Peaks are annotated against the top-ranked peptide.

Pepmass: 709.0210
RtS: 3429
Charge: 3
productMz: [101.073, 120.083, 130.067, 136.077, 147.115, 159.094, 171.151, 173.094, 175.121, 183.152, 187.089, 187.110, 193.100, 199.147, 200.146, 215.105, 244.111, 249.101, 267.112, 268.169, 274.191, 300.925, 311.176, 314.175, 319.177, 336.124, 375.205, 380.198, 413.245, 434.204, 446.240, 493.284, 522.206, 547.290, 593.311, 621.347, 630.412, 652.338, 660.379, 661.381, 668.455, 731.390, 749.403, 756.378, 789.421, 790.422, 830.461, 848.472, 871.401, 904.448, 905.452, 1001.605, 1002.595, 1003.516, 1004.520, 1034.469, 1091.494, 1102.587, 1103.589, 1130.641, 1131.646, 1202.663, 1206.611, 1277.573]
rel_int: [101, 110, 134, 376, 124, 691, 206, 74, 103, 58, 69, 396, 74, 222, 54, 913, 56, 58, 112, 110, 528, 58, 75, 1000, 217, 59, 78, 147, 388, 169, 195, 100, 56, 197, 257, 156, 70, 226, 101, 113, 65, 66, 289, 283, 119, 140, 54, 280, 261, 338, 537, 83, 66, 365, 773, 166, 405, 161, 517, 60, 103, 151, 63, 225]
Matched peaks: y1 = 175.12; y2 = 274.19; y4 = 446.24; y5 = 593.31; y6 = 756.38; y7 = 871.40; y8 = 1034.47; y9 = 1091.49; y10 = 1277.57; b2 = 267.11; b3 = 380.20; b4 = 493.28; b5 = 621.35; b5²⁺ = 311.18; b6 = 749.40; b6²⁺ = 375.21; b7 = 848.47; b2-H2O = 249.10; b6-H2O = 731.39; b7-H2O = 830.46; int(WG) = 244.11; int(GYD) = 336.12; int(WGYD) = 522.21; Q immonium = 101.07; F immonium = 120.08; Y immonium = 136.08; W immonium = 159.09
Assignment: EHLLQQVWGYDYFGDVR 0.99
Mods: none
Formula: C99H137N25O28
Mass error: +16.3 ppm
Explained intensity: 38%
Cleavages seen: 14 of 16
Protein: Transcriptional regulatory protein WalR (KII88_08455, A0AB35G179)
Residues: 181-197
Species: Leuconostoc gelidum
Residues whose order the peaks leave open: E1-H2, G14-D15
Another precursor seems to contribute: DVVVVDEIIDSGR/2 at m/z 708.38, with b2 = 215.11; b3 = 314.18; y3 = 319.18; b4 = 413.25; y4 = 434.20; y5 = 547.29; y6 = 660.38; y7 = 789.42; y8 = 904.45; y9 = 1003.52; y10 = 1102.59

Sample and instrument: Sample details: material: bacterial cells; medium: meat simulation medium; time: exponential growth phase. Proteins were digested with trypsin. Instrument: Q Exactive HF-X; fragmentation: HCD.